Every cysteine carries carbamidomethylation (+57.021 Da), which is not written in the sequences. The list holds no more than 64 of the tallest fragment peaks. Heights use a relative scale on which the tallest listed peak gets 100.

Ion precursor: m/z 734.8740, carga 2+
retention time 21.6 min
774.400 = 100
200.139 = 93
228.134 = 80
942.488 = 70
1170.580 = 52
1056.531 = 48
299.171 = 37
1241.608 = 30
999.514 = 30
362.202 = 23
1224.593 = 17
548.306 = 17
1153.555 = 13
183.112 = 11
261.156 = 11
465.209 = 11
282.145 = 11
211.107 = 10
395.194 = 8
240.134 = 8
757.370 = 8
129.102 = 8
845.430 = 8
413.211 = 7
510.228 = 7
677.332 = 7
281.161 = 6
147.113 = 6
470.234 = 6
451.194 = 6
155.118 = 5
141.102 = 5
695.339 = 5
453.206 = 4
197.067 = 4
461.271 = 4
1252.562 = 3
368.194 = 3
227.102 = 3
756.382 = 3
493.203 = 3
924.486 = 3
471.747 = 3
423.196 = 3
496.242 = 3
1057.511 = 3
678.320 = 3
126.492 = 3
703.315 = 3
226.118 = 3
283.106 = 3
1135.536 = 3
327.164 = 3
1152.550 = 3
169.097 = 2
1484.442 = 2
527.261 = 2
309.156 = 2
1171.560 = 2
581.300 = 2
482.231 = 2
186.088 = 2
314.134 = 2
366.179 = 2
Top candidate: NLANGGPAPESVTNK (0.99)
Modified residues: none
Chemical formula: C61H101N19O23
Mass error: +1.1 ppm
Explained intensity: 89%
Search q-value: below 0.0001
Protein: Phosphoglucomutase (SMACR_04221, A0A8S8ZTC5)
Residues: 129-143
Species: Sordaria macrospora
Termini: one end was not made by the enzyme
Order not shown by the fragments: N1-L2, P9-E10
Peak identities:
y1 147.113
y2 261.156
y3 362.202
y4 461.271
y5 548.306
y7 774.400
y8 845.430
y9 942.488
y9²⁺ 471.747
y10 999.514
y11 1056.531
y12 1170.580
y13 1241.608
b2 228.134
b3 299.171
b4 413.211
b5 470.234
b6 527.261
b8 695.339
y1-H2O 129.102
y7-H2O 756.382
y7-NH3 757.370
y9-H2O 924.486
y12-H2O 1152.550
y12-NH3 1153.555
y13-NH3 1224.593
b2-NH3 211.107
b3-H2O 281.161
b3-NH3 282.145
b5-NH3 453.206
b6-NH3 510.228
b8-H2O 677.332
b8-NH3 678.320
a2 200.139
internal PA-CO 141.102
internal PA 169.097
internal AN 186.088
internal GPA 226.118
internal PE 227.102
internal PES 314.134
internal PAPE 395.194

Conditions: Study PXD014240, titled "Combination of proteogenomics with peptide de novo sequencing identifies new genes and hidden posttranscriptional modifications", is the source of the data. This sample is of Sordaria macrospora origin. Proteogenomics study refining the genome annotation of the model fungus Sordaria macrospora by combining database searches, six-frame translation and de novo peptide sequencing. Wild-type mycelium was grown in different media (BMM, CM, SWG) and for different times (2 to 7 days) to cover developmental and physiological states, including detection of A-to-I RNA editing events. Sample details: strain: R19027 (wild type); genotype: wild type; genome: PRJNA391581; material: mycelium; time: 7 days; medium: BMM liquid medium; method: trypsin digestion, pH 8. The peptides result from digestion with trypsin.